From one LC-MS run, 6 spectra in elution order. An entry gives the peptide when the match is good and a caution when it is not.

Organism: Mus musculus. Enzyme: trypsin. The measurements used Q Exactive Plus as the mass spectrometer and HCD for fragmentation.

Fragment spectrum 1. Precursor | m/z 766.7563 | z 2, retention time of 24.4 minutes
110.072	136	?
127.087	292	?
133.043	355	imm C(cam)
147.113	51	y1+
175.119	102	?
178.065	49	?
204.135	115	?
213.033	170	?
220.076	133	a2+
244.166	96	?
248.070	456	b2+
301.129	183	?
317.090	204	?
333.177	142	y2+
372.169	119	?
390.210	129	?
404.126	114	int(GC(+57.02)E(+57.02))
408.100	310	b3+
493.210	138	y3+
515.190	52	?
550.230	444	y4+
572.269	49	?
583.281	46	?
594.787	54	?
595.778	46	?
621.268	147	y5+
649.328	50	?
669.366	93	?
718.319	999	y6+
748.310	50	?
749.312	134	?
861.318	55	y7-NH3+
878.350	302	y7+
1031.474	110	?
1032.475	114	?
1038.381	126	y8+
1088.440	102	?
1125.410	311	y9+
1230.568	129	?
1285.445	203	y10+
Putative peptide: SC(+57.02)C(+57.02)SC(+57.02)C(+57.02)PAGC(+57.02)E(+57.02)K, probability 0.55 or SC(+57.02)C(+57.02)SC(+57.02)C(+57.02)PAGC(+57.02)EK(+57.02), probability 0.20
The fragments leave the site open.

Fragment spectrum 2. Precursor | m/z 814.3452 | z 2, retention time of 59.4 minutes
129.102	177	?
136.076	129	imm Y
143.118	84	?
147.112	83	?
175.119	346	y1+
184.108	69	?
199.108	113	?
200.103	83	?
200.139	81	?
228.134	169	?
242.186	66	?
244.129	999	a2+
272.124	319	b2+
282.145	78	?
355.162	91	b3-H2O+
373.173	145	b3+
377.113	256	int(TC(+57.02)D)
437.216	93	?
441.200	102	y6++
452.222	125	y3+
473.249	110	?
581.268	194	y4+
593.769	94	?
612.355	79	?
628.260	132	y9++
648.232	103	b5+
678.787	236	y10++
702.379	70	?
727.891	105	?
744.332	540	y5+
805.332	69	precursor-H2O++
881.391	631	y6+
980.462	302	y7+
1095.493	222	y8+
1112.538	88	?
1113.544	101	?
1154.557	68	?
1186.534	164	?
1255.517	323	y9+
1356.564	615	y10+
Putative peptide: (+57.02)-DVTC(+57.02)DVHYENYR, probability 0.70

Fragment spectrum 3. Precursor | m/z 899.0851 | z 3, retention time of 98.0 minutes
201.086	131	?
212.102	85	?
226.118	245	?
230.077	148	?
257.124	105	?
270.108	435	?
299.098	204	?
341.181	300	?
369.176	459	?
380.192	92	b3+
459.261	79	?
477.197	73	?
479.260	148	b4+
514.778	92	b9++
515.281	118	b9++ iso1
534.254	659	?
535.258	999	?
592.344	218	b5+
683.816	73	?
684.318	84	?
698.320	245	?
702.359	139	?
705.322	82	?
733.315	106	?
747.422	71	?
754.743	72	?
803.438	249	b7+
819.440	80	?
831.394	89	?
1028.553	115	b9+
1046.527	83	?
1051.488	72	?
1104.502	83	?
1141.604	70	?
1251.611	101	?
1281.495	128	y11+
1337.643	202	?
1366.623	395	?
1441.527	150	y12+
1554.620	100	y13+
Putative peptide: LEHVLPNPQLLC(+57.02)C(+57.02)DN(+0.98)TQNDANTK, probability 0.30 or LEHVLPNPQLLC(+57.02)C(+57.02)DNTQN(+0.98)DANTK, probability 0.30 or LEHVLPNPQLLC(+57.02)C(+57.02)DNTQNDAN(+0.98)TK, probability 0.15 or LEHVLPNPQLLC(+57.02)C(+57.02)DNTQ(+0.98)NDANTK, probability 0.10
The fragments leave the site open.

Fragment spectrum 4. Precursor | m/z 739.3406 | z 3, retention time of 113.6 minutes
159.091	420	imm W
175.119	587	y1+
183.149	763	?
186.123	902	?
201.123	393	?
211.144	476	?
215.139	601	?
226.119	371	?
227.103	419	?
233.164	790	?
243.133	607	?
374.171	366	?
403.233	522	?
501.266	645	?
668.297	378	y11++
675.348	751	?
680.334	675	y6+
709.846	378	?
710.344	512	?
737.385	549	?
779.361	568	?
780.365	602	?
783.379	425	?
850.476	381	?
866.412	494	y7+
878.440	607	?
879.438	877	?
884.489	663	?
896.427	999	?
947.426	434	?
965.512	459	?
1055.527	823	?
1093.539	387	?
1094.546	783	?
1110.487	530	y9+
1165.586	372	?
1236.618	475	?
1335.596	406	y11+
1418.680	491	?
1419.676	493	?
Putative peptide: SC(+57.02)QYLQVPQDEWSGYTPR via the M+2 peak, probability 0.80

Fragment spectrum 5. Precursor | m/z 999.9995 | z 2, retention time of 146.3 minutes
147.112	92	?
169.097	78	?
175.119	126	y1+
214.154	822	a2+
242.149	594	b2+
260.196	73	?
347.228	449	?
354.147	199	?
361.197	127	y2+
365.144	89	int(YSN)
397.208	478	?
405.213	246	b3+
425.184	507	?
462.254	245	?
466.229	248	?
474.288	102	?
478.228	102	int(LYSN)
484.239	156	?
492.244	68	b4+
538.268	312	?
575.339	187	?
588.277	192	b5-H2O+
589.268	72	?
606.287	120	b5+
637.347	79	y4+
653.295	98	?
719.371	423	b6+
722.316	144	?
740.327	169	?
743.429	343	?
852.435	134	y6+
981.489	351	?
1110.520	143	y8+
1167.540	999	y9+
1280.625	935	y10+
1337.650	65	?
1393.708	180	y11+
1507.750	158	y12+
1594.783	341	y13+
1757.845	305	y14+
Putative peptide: (+57.02)-ALYSNILGEENTYLWR, probability 0.70

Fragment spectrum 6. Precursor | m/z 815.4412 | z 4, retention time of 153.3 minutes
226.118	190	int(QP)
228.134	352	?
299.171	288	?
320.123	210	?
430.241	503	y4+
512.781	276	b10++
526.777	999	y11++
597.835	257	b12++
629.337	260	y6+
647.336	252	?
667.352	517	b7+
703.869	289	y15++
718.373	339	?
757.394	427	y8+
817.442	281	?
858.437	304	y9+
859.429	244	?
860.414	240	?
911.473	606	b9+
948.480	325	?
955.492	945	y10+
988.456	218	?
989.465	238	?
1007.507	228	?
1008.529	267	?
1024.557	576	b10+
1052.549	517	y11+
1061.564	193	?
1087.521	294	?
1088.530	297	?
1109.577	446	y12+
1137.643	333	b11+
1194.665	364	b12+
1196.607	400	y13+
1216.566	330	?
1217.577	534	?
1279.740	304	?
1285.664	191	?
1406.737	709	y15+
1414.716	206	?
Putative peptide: VRGPDAAPFLLGLSTNELPLSGPPTGAAQPSAR via the M+1 peak, probability 0.85